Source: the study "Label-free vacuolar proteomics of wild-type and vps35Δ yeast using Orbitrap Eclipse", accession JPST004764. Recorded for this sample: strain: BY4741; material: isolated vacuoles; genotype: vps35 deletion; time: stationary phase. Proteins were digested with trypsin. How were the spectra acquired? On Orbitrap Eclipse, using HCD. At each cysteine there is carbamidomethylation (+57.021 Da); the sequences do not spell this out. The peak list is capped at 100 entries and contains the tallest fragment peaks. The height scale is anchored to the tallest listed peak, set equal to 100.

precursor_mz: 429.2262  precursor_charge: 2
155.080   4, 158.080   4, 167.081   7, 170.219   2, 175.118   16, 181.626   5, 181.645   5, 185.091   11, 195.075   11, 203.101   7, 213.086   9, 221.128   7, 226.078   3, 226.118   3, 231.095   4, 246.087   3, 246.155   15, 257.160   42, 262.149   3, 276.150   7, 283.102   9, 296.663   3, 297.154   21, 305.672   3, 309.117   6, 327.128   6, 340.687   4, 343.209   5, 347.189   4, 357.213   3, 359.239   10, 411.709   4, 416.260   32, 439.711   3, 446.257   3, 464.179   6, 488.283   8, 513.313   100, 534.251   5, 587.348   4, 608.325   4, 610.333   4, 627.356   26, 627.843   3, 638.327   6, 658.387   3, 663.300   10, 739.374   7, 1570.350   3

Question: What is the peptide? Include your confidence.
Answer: ETNPGLAR [0.99]

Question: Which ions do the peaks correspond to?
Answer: 175.12 is y1, 246.16 is y2, 359.24 is y3, 416.26 is y4, 513.31 is y5, 257.16 is y5++, 627.36 is y6, 231.10 is b2, 610.33 is y6-NH3, 213.09 is b2-H2O, 327.13 is b3-H2O, 203.10 is a2, 155.08 is PG internal

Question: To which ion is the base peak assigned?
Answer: What appears at m/z 513.313 is y5, namely the last 5 residues (PGLAR), charge 1+.

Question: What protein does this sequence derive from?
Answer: UBX domain-containing protein 7 (UBX7, P38349), residues 122 to 129.